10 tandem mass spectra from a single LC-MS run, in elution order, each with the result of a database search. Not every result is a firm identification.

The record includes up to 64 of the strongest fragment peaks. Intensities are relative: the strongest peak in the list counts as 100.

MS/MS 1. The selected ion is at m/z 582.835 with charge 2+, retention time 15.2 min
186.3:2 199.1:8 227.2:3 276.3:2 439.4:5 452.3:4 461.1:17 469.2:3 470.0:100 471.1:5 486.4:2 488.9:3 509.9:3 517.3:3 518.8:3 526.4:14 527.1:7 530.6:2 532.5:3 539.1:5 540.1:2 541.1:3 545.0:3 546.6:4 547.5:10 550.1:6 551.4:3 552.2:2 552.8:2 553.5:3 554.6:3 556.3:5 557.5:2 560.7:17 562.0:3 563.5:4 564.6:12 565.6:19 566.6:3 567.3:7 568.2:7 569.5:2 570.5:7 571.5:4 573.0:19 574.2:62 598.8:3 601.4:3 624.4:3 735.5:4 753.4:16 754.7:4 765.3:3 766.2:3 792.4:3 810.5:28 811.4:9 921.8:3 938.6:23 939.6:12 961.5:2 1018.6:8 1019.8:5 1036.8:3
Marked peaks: 276.3 y(2) +EK, 439.4 y(3) +Y, 567.3 y(4) +K, 753.4 y(6) +GE, 938.6 y(7) +K[+57.0215], 470.0 y(7)++, 526.4 y(8)++ +I, 227.2 b(2) +LI, 1018.6 b(8), 735.5 y(6)-H2O, 461.1 y(7)-H2O++, 452.3 b(4)-NH3, 574.2 precursor-H2O++, 939.6 y(7) isotope, 1019.8 b(8) isotope
Proposed peptide: LIK[+57.0215]GEKYEK
Match confidence: very weak, 35%
Also possible: LIKGEK[+57.0215]YEK (very weak, 20%); LIKGE[+57.0215]KYEK (very weak, 15%); other (very weak, 30%)

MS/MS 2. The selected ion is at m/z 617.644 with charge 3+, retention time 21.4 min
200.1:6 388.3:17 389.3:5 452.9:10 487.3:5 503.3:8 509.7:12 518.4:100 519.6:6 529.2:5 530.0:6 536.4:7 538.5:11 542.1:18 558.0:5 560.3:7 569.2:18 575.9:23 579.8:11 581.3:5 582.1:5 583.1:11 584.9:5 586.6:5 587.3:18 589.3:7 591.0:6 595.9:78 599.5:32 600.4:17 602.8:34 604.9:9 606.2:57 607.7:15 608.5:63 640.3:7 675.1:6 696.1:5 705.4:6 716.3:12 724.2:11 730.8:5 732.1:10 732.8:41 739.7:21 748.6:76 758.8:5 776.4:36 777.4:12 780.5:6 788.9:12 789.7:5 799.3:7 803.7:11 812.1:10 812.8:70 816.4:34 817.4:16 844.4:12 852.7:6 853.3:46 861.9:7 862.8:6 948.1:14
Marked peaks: none made
Proposed peptide: none found

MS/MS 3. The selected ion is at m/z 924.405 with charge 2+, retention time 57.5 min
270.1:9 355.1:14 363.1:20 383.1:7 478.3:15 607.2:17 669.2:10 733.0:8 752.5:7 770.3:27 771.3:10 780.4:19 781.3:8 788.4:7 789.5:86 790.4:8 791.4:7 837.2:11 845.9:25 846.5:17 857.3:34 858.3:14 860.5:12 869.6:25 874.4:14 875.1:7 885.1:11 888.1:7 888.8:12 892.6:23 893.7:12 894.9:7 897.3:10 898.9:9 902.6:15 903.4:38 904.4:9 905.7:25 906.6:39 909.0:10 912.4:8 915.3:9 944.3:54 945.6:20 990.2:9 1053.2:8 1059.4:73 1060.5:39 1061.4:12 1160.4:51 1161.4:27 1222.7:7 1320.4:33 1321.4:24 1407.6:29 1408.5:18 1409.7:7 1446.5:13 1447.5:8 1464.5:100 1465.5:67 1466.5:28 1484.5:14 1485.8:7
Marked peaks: none made
Proposed peptide: no reliable match

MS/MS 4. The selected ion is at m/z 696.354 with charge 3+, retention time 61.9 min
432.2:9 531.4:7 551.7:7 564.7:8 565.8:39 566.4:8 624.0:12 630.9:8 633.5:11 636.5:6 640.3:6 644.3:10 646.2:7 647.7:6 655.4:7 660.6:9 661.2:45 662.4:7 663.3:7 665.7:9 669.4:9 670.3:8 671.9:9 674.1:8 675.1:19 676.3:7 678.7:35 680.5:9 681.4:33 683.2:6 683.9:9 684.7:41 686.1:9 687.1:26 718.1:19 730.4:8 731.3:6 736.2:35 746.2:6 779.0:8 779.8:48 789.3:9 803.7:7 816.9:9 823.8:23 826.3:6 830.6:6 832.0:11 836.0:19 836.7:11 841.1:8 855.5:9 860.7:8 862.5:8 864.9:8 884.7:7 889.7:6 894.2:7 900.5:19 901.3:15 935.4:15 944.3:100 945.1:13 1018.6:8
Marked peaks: 730.4 y(6), 736.2 y(14)++, 836.7 y(16)++ +LS, 944.3 y(18)++ +SE, 565.8 b(12)++, 836.0 b(17)++, 900.5 b(18)++ +Q[+0.9840], 655.4 b(7)-H2O, 779.8 y(15)++ or b(16)++
Proposed peptide: AQSELSGAADEAARAEIQ[+0.9840]IR
Match confidence: moderate, 70%
Also possible: AQSELSGAADEAARAEIQIR picked at isotope +1 (very weak, 10%); AQ[+0.9840]SELSGAADEAARAEIQIR (very weak, 5%); other (very weak, 15%)
Organism: Mus musculus

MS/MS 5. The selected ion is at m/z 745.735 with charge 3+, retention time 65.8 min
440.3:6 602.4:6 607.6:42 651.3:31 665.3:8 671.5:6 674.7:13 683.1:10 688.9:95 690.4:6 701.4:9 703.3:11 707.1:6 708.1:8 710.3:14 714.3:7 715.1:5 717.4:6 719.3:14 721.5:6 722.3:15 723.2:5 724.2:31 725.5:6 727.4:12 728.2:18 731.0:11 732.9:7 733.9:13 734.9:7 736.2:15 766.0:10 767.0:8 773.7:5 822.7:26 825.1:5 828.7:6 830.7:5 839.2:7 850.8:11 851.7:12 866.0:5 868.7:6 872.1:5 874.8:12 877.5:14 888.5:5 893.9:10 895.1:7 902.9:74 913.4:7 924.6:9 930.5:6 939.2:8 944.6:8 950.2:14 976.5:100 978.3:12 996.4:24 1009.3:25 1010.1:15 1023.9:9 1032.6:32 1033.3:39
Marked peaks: 607.6 y(10)++, 722.3 y(12)++ +DD, 766.0 y(13)++ +S, 822.7 y(14)++ +L, 902.9 y(15)++ +C[+57.0215], 976.5 y(16)++ +F, 651.3 y(16)+++, 1032.6 y(17)++ +L, 688.9 y(17)+++, 717.4 b(12)++, 944.6 b(16)++, 1009.3 b(17)++ +E
Proposed peptide: AVLFC[+57.0215]LSDDKRQIIVEEAK picked at isotope +1
Match confidence: very strong, 99%
Also possible: none close
Chemical formula: C98H164N26O31S; Intensity explained: 47%; Backbone bonds with an ion: 10 of 18; Organism: Mus musculus; Order not fixed by the main ion series: A1-V2, K10-Q12, I13-E16, A18-K19

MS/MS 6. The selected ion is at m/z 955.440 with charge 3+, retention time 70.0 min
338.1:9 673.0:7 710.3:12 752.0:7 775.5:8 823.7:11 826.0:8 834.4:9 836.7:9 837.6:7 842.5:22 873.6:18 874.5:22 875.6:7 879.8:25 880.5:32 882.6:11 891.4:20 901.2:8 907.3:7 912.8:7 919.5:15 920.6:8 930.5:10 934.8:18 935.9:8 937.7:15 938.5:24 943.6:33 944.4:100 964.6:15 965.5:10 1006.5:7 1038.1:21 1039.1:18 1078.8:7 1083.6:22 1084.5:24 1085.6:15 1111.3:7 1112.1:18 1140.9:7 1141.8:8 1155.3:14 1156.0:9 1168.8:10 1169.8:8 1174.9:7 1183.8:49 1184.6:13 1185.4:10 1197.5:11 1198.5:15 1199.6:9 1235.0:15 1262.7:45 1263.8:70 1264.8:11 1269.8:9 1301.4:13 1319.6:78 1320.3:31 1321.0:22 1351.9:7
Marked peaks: 775.5 y(6), 874.5 y(7) +V, 1197.5 y(9) +YC[+57.0215], 673.0 y(10)++ +F, 823.7 y(13)++ +GED, 964.6 y(15)++ +PK[+57.0215], 1038.1 y(16)++ +F, 1111.3 y(17)++ +F, 1155.3 y(18)++ +S, 1183.8 y(19)++ +G, 1262.7 y(21)++ +GT, 1319.6 y(22)++ +I, 879.8 y(22)+++, 912.8 y(23)+++ +V, 834.4 b(15)++, 919.5 b(9)-H2O, 752.0 b(14)-H2O++, 1006.5 a(10), 875.6 y(7) isotope, 920.6 b(9)-H2O isotope
Proposed peptide: QVIGTGSFFPK[+57.0215]GEDFYC[+57.0215]VTC[+57.0215]HETK
Match confidence: weak, 50%
Also possible: QVIGTGSFFPKGE[+57.0215]DFYC[+57.0215]VTC[+57.0215]HETK (very weak, 10%); QVIGTGSFFPKGED[+57.0215]FYC[+57.0215]VTC[+57.0215]HETK (very weak, 10%); other (very weak, 30%)

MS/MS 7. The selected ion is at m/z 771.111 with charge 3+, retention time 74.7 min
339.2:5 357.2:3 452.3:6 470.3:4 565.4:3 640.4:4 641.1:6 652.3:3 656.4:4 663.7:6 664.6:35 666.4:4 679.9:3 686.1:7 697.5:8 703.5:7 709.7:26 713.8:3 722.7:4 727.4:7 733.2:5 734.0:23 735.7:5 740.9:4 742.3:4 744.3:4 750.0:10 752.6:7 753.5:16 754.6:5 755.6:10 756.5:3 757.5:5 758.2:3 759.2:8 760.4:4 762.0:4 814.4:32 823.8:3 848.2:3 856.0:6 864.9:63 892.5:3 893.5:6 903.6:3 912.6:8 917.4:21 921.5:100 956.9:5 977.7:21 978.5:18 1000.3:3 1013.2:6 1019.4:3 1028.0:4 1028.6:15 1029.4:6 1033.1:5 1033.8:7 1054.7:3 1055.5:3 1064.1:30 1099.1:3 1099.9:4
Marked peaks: 664.6 y(10)++, 814.4 y(13)++ +SPD, 864.9 y(14)++ +T, 921.5 y(15)++ +L, 1028.6 y(17)++ +TI, 1064.1 y(18)++ +A, 709.7 y(18)+++, 470.3 b(5), 755.6 b(14)++, 339.2 b(4)-H2O, 452.3 b(5)-H2O, 565.4 b(6)-H2O, 666.4 b(7)-H2O, 753.5 b(8)-H2O, 754.6 b(8)-H2O isotope
Proposed peptide: IAATILTSPDLRKQ[+0.9840]WLQEVK
Match confidence: weak, 50%
Also possible: IAATILTSPDLRKQWLQ[+0.9840]EVK (very weak, 20%); IAATILTSPDLR[+0.9840]KQWLQEVK (very weak, 5%); IAATILTSPDLRKQWLQEVK picked at isotope +1 (very weak, 5%); other (very weak, 20%)

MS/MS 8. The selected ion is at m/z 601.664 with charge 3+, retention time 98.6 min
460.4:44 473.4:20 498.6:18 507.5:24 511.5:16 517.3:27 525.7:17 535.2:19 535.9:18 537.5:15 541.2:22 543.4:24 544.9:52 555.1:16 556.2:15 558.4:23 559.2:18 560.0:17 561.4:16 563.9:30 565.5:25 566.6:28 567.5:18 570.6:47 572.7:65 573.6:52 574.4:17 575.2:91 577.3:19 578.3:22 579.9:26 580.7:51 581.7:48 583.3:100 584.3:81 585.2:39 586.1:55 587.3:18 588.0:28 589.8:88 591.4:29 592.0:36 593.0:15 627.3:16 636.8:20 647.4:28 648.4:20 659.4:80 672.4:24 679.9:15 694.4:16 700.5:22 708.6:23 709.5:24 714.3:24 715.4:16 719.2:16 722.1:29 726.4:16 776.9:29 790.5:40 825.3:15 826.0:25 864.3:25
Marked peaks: none made
Proposed peptide: unassigned

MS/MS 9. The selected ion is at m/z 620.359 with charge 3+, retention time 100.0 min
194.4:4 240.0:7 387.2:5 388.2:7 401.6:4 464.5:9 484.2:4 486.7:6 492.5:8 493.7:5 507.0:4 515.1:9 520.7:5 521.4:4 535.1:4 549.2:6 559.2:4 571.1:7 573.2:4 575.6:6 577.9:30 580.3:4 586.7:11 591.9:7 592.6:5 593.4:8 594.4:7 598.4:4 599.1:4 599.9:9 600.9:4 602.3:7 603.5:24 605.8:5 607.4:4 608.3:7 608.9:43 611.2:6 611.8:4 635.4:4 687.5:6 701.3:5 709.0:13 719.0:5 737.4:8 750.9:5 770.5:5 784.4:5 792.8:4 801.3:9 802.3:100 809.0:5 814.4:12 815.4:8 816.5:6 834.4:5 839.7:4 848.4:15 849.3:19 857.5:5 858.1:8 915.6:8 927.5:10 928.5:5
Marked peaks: none made
Proposed peptide: no reliable match

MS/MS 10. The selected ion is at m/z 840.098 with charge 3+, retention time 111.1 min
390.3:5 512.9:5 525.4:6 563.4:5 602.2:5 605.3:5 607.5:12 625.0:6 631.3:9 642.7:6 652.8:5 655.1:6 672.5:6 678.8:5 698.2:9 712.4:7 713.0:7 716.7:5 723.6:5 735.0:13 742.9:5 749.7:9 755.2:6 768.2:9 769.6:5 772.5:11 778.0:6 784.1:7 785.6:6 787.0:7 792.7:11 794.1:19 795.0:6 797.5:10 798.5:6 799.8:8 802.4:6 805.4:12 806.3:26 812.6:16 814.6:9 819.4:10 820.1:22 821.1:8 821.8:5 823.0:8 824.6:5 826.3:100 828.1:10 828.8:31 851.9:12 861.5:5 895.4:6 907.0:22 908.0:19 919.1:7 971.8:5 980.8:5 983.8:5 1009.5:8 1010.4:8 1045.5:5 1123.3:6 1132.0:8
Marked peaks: 390.3 y(4), 631.3 y(7) +AAV, 768.2 y(8) +H, 1009.5 y(10) +QL, 712.4 y(14)++, 794.1 y(15)++ +Y, 907.0 y(17)++ +LL, 735.0 y(20)+++ +NFK, 698.2 b(12)++, 802.4 b(7)-NH3, 819.4 b(7) or b(14)++
Proposed peptide: [+43.0058]-SGENFKLLYDLADQLHAAVGASR
Match confidence: weak, 55%
Also possible: SGENFK[+43.0058]LLYDLADQLHAAVGASR (very weak, 30%); other (very weak, 15%)
Organism: Mus musculus

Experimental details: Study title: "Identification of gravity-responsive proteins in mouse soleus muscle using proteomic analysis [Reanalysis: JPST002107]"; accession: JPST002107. Sample species: Mus musculus. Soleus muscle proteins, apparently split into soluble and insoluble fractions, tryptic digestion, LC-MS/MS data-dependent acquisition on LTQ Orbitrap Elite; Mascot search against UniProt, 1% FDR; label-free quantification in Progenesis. The peptides result from digestion with trypsin. For these measurements the instrument was LTQ Orbitrap Elite and fragmentation was done by CID. Fragment m/z values are accurate only to about 0.5.